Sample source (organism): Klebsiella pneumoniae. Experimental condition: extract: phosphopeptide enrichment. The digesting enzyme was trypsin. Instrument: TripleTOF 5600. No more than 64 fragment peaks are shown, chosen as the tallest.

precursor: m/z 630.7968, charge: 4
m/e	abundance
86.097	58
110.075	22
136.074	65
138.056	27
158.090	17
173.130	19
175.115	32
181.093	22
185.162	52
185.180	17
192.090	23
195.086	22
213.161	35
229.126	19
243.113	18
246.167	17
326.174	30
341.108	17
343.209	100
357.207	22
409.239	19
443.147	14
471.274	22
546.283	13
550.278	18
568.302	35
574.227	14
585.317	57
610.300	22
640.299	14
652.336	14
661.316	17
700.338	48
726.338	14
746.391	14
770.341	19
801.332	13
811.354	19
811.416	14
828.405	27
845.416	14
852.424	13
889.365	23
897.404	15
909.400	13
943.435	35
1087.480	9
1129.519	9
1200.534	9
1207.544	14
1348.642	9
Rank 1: LVAM[Oxidation]GGIGHTSC[Carbamidomethyl]LYTDQDNQPAR
Match confidence: 90%
Alternatives: none found
Error: +1.9 ppm; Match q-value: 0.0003; Order not shown by the fragments: L1-V2, A3-H9, T10-C12, Y14-T15, P21-R23
Assigned peaks: imm(L/I) = 86.097 | imm(H) = 110.075 | imm(Y) = 136.074 | y1-NH3 = 158.090 | a2 = 185.162 | b2 = 213.161 | y2-NH3 = 229.126 | int(NQ) = 243.113 | y3 = 343.209 | y4 = 471.274 | y5 = 585.317 | y6 = 700.338 | y7-NH3 = 811.354 | y7 = 828.405 | b9 = 852.424 | y8 = 943.435 | b21-NH3^2 = 1129.519 | b12 = 1200.534 | y10 = 1207.544